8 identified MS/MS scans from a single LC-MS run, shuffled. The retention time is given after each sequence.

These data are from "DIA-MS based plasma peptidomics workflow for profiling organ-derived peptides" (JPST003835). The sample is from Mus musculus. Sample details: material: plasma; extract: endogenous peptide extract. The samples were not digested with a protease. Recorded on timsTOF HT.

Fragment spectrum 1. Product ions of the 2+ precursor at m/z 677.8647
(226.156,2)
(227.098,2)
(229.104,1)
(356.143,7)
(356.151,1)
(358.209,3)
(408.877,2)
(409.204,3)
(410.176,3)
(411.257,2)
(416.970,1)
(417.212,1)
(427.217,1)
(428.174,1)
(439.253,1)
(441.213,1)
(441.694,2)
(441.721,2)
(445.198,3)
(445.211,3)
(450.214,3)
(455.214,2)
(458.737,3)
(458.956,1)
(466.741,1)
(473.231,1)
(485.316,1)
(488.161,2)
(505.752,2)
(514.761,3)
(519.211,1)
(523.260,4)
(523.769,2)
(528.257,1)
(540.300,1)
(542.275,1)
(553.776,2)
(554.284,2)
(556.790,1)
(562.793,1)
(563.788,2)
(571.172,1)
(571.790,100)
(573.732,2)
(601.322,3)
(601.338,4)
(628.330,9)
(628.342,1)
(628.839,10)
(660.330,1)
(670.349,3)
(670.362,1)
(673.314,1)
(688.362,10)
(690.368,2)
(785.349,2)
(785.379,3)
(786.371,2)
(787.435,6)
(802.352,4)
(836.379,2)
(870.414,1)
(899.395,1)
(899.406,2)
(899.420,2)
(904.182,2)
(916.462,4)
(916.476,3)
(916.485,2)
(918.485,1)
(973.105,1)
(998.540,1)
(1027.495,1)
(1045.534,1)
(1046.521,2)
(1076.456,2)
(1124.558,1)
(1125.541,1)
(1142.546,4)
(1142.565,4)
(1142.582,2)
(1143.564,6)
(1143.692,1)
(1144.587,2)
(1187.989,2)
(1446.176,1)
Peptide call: VLPEEVSKDNPK - 0.99
What each peak is: 226.156 is y2-H2O, 356.143 is internal-PEE, 358.209 is y3, 439.253 is b4, 455.214 is internal-PEEV, 458.737 is y8++, 473.231 is y4, 523.260 is y9++, 562.793 is y10-H2O++, 571.790 is y10++, 601.338 is y5, 628.330 is y11++, 670.349 is y6-H2O, 688.362 is y6, 787.435 is y7, 916.476 is y8, 1027.495 is y9-H2O, 1045.534 is y9, 1124.558 is y10-H2O, 1125.541 is y10-NH3, 1142.565 is y10, 1143.564 is y10 M+1
RT (min): 10.4

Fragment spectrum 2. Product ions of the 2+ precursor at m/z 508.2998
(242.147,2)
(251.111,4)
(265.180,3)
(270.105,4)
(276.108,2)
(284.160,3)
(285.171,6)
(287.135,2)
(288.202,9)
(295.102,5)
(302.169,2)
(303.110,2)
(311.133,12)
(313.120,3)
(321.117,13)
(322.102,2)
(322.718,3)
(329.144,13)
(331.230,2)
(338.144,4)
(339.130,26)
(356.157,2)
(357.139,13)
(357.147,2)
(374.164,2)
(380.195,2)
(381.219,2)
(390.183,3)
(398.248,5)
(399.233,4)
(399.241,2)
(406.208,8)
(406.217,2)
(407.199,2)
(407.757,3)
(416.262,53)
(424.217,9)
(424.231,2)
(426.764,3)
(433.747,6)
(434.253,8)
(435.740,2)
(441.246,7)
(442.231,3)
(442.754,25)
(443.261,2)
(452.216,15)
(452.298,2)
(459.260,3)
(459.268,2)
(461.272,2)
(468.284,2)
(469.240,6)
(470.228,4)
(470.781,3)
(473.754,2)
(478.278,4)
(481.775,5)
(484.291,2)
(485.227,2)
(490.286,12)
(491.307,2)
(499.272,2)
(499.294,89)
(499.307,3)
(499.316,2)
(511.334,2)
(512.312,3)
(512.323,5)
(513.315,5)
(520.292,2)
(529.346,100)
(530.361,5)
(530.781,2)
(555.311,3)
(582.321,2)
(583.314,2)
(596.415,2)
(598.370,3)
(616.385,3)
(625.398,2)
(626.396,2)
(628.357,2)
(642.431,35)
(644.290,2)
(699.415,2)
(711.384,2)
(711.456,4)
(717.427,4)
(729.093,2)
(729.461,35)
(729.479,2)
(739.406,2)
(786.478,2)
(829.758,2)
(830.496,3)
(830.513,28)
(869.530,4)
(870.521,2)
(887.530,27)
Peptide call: QGTSLIQRL - 0.99
What each peak is: 265.180 is y4++, 270.105 is b3-NH3, 284.160 is internal-TSL-H2O, 287.135 is b3, 288.202 is y2, 302.169 is internal-TSL, 356.157 is b4-H2O, 357.139 is b4-NH3, 374.164 is b4, 398.248 is y3-H2O, 399.233 is y3-NH3, 416.262 is y3, 433.747 is b8-H2O++, 442.754 is b8++, 469.240 is b5-H2O, 470.228 is b5-NH3, 499.294 is precursor-H2O++, 511.334 is y4-H2O, 512.323 is y4-NH3, 529.346 is y4, 582.321 is b6-H2O, 583.314 is b6-NH3, 625.398 is y5-NH3, 642.431 is y5, 711.456 is y6-H2O, 729.461 is y6, 830.513 is y7, 869.530 is y8-H2O, 887.530 is y8
RT (min): 25.3

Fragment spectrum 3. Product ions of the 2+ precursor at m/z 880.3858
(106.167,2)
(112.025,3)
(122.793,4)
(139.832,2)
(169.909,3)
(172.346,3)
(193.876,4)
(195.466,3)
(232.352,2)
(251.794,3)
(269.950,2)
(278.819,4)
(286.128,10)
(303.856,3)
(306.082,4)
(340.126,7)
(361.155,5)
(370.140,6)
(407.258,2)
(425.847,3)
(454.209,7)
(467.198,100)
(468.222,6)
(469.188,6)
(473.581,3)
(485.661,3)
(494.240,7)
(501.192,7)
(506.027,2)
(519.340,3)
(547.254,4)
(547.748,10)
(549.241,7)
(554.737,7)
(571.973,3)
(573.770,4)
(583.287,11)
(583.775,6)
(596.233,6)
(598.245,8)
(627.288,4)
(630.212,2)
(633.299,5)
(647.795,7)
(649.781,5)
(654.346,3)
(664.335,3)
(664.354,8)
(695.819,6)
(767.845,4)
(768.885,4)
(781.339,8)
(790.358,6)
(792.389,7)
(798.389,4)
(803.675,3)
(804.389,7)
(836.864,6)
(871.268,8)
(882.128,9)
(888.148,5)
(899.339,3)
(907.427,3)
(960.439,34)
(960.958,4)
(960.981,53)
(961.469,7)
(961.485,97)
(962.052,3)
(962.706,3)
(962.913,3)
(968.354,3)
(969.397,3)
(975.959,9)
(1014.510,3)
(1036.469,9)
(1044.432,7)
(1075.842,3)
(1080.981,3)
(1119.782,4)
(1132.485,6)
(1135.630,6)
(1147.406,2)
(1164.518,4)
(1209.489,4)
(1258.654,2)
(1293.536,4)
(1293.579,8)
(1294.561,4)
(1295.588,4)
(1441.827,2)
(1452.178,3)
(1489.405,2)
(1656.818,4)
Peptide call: HVQEGLQDEGAEPMGY - 0.99
What each peak is: 370.140 is y3, 454.209 is b8++, 467.198 is y4, 494.240 is b4, 547.254 is b10++, 573.770 is b11-H2O++, 596.233 is y5, 664.335 is b6, 695.819 is b13++, 781.339 is b15-NH3++, 792.389 is b7, 907.427 is b8, 968.354 is y9, 1036.469 is b9, 1164.518 is b11, 1209.489 is y11, 1293.579 is b12
RT (min): 20.2

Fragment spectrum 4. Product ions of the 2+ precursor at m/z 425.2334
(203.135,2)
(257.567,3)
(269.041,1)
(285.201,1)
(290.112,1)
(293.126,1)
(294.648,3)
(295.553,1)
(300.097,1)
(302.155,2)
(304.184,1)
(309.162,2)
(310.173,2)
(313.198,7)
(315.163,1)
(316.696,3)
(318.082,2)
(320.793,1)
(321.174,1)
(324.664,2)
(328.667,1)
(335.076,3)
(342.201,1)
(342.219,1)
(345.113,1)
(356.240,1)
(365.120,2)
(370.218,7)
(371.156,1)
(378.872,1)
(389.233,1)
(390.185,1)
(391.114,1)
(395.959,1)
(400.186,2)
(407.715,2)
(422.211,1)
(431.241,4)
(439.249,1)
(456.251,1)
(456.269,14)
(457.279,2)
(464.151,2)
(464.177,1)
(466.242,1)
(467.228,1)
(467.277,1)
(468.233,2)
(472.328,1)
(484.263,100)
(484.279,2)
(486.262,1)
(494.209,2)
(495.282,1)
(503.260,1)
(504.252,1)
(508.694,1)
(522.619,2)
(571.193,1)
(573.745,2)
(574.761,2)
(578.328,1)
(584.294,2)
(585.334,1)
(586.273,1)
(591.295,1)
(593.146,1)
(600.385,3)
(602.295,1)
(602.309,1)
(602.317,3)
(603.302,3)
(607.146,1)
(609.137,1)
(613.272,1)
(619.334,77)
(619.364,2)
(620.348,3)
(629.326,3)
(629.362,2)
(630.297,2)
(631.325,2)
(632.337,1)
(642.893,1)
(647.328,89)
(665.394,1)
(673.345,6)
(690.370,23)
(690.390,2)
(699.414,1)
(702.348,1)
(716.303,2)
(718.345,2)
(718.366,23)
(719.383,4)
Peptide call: RGVGNYAL - 0.95
What each peak is: 203.135 is y2, 285.201 is a3, 313.198 is b3, 315.163 is b6-H2O++, 370.218 is b4, 456.269 is a5, 467.228 is b5-NH3, 484.263 is b5, 619.334 is a6, 629.326 is b6-H2O, 630.297 is b6-NH3, 647.328 is b6, 690.370 is a7, 718.366 is b7
RT (min): 16.2

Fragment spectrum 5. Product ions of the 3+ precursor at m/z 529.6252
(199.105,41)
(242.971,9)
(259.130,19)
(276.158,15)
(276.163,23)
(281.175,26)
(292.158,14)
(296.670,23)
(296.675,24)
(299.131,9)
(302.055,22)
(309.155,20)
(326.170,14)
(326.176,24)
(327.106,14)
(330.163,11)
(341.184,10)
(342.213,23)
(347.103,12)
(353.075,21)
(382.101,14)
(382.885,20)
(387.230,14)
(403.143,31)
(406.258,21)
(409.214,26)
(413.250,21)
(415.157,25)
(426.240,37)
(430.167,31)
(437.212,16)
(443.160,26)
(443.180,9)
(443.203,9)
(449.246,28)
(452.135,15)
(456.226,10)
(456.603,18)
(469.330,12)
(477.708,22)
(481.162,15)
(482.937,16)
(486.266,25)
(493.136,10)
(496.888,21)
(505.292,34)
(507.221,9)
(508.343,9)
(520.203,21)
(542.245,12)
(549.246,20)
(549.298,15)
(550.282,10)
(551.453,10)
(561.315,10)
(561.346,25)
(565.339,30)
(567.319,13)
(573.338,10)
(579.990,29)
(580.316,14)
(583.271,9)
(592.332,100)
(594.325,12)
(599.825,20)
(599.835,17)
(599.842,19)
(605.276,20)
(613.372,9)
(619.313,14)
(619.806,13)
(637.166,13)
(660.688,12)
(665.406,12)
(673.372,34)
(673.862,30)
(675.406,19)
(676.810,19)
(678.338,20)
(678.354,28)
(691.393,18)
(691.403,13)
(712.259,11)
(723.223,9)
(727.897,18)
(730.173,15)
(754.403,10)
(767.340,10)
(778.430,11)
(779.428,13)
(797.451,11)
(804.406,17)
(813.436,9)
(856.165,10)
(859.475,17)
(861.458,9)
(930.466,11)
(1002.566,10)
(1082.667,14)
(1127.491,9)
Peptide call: QLPEVELSVSTKKE - 0.99
What each peak is: 259.130 is y2-NH3, 276.158 is y2, 296.670 is y5++, 387.230 is y3-NH3, 449.246 is y12+++, 505.292 is y4, 549.298 is b5-H2O, 550.282 is b5-NH3, 567.319 is b5, 592.332 is y5, 673.372 is y12++, 678.338 is b6-H2O, 691.403 is y6, 778.430 is y7, 1002.566 is y9-H2O
RT (min): 24.2

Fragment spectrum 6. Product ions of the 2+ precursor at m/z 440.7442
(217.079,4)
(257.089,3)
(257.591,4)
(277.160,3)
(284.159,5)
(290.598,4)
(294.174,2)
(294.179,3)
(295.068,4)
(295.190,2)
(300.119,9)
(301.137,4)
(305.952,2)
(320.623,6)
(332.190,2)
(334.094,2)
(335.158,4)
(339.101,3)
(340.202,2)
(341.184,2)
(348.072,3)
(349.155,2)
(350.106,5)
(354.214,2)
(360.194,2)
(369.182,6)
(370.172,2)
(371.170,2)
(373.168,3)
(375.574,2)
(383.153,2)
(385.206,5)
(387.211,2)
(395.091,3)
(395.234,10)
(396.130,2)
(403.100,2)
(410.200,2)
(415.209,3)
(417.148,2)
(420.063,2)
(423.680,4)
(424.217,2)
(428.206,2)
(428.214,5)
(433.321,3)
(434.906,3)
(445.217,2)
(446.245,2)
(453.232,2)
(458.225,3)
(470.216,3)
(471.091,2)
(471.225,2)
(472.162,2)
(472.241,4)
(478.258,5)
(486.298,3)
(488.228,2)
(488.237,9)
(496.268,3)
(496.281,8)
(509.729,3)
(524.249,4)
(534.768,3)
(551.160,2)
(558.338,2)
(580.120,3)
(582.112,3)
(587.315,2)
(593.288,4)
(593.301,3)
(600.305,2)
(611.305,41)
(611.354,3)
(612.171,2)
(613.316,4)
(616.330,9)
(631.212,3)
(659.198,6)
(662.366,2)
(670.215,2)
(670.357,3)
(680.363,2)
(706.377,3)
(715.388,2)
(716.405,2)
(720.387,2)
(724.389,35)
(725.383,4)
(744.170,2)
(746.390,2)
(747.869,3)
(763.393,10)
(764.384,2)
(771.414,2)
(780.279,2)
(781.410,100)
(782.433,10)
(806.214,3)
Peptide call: VGLDTTKF - 0.99
What each peak is: 294.179 is y2, 385.206 is b4, 395.234 is y3, 478.258 is y4-H2O, 496.281 is y4, 587.315 is b6, 593.288 is y5-H2O, 611.305 is y5, 706.377 is y6-H2O, 715.388 is b7, 724.389 is y6, 763.393 is y7-H2O, 764.384 is y7-NH3, 781.410 is y7
RT (min): 22.0

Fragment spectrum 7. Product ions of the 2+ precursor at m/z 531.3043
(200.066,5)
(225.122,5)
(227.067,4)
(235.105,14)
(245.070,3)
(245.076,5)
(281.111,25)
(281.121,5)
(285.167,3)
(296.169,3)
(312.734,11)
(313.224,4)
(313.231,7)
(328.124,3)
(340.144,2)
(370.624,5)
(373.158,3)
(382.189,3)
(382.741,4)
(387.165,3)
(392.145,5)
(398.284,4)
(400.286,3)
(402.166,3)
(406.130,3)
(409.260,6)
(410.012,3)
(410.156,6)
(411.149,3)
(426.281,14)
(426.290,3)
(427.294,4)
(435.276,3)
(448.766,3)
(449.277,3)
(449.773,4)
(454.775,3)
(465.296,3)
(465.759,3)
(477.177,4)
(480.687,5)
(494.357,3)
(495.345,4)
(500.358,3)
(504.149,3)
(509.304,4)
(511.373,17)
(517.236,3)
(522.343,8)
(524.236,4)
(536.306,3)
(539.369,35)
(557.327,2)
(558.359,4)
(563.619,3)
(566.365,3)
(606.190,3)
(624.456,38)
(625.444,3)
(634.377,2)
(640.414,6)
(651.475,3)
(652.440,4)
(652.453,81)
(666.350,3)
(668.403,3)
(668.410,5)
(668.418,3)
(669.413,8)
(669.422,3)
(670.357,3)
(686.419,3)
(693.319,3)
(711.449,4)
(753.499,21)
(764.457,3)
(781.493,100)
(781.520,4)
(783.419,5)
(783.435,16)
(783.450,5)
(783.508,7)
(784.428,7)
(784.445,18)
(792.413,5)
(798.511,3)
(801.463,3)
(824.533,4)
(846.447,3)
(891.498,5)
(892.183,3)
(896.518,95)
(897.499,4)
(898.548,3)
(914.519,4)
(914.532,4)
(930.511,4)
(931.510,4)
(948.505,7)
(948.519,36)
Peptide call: IGVRLIEDF - 0.99
What each peak is: 227.067 is internal-ED-H2O, 245.076 is internal-ED, 281.111 is y2, 382.741 is b7-NH3++, 392.145 is y3-H2O, 409.260 is b4-NH3, 410.156 is y3, 426.281 is b4, 448.766 is b8++, 465.759 is y8-H2O++, 511.373 is a5, 522.343 is b5-NH3, 539.369 is b5, 624.456 is a6, 652.453 is b6, 753.499 is a7, 764.457 is b7-NH3, 781.493 is b7, 792.413 is y6, 891.498 is y7, 896.518 is b8, 930.511 is y8-H2O, 931.510 is y8-H2O M+1, 948.519 is y8
RT (min): 37.0

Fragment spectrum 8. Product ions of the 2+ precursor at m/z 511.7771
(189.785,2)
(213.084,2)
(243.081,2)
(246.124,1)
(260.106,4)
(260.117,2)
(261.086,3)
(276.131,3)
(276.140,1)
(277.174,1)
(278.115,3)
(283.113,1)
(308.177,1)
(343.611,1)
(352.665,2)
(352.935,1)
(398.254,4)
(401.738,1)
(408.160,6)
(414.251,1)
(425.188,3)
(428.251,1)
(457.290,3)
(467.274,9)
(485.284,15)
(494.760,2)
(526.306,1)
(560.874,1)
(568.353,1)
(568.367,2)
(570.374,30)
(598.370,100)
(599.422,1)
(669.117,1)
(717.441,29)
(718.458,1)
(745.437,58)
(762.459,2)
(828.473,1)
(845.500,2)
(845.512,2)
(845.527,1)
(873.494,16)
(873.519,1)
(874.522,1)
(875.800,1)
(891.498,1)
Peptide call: RGLASLFQM - 0.99
What each peak is: 260.106 is y2-H2O, 261.086 is y2-NH3, 278.115 is y2, 398.254 is b4, 408.160 is y3-NH3, 425.188 is y3, 428.251 is b8-H2O++, 457.290 is a5, 467.274 is b5-H2O, 485.284 is b5, 570.374 is a6, 598.370 is b6, 717.441 is a7, 745.437 is b7, 845.500 is a8, 873.494 is b8
RT (min): 39.2